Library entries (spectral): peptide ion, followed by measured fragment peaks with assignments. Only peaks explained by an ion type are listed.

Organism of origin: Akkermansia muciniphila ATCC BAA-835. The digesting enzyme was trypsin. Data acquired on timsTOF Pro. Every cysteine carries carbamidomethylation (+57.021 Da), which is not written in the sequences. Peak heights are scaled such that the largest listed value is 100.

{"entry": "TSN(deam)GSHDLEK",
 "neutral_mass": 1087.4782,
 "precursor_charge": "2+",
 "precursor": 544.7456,
 "peaks": [[258.146, 2, "y2-18"], [389.239, 5, "y3"], [442.196, 1, "y8-17^2"], [450.704, 13, "y8^2"], [451.209, 13, "y8^2 13C"], [485.712, 2, "y9-17^2"], [504.269, 2, "y4"], [535.740, 7, "precursor-18^2"], [641.325, 5, "y5"], [728.352, 5, "y6"], [767.372, 2, "y7-18"], [785.384, 3, "y7"], [900.401, 30, "y8"], [942.386, 3, "b9"], [969.423, 4, "y9-18"], [970.404, 1, "y9-17"], [987.436, 37, "y9"], [1088.478, 100, "precursor"]]}
Certainty: 99%